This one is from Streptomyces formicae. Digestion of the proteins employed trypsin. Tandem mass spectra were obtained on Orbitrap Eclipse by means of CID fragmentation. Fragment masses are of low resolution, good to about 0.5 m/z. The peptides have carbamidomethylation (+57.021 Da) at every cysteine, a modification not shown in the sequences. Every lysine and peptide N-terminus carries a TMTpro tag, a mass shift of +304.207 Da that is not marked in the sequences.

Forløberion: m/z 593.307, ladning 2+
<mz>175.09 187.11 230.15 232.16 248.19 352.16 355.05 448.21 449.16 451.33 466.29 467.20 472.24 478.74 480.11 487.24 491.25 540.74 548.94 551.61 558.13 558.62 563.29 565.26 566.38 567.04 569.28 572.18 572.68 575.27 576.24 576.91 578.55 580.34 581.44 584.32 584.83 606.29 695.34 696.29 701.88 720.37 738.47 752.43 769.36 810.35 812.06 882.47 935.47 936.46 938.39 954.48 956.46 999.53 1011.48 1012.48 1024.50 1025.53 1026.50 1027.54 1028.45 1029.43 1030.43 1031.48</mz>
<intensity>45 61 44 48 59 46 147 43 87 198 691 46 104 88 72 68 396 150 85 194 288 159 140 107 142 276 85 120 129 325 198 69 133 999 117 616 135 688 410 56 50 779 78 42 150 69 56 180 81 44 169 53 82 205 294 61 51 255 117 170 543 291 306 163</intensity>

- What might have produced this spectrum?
  ADDYLER (0.99)

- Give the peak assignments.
  175.09 is y1 | 580.34 is y4 | 695.34 is y5 | 810.35 is y6 | 491.25 is b2 | 606.29 is b3 | 769.36 is b4 | 882.47 is b5 | 1011.48 is b6 | 563.29 is y4-NH3 | 584.32 is p-H2O++ | 581.44 is y4 13C | 696.29 is y5 13C | 1012.48 is b6 13C

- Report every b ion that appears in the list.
  b2, b3, b4, b5 and b6.

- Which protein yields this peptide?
  UDP-N-acetylglucosamine 1-carboxyvinyltransferase (KY5_6128c, A0A291QI05), residues 2 to 8 (not unique: other genes encoding it, 1).